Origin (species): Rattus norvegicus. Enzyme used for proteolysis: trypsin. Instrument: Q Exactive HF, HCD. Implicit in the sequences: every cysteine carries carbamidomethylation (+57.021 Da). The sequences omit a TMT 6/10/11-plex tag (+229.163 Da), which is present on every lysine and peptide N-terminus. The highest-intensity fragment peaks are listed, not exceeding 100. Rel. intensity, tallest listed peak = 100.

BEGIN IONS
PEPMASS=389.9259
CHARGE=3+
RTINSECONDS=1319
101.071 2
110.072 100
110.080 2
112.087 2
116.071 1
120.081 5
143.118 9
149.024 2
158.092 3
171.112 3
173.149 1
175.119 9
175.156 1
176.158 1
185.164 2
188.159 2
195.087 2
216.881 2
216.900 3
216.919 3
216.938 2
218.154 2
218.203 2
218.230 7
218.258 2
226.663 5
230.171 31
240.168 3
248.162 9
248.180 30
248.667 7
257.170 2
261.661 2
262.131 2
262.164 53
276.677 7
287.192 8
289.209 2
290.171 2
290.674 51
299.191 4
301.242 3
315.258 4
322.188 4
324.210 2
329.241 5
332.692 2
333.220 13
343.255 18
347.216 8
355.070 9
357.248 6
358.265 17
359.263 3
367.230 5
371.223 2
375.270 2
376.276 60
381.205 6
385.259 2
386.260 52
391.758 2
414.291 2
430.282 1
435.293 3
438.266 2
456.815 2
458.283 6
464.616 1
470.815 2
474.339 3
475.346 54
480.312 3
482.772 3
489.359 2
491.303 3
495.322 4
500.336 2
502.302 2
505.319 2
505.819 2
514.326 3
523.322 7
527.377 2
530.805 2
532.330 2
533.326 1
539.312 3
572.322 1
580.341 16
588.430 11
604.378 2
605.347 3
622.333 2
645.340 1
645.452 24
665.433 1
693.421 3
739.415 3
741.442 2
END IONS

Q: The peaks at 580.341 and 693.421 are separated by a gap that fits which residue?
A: The gap is 113.080, which matches leucine or isoleucine (L/I), residue mass 113.084.

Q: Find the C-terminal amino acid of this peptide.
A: Lysine, K.

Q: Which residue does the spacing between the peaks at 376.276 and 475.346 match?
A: The spacing comes out at 99.070. That corresponds to valine (V), residue mass 99.068.

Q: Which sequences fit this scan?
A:
- GVHGLVK, high

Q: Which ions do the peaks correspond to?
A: {"imm(H)": 110.072, "int. GL-CO": 143.118, "int. GL": 171.112, "int. HG": 195.087, "intact tag": 230.171, "b3++": 262.164, "b1+": 287.192, "b4++": 290.674, "b5++": 347.216, "a2+": 358.265, "y1+": 376.276, "b2+": 386.260, "y5++": 391.758, "y2+": 475.346, "a3+": 495.322, "b3+": 523.322, "b4+": 580.341, "y3+": 588.430, "y4+": 645.452, "a5+": 665.433, "b5+": 693.421}

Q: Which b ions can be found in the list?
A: b1, b2, b3, b4 and b5.

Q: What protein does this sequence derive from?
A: Carboxypeptidase D (Cpd, Q9JHW1), residues 1212 to 1218.

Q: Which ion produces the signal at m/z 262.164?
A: Peak m/z 262.164 -> b3++: the first 3 residues (GVH), charge 2+.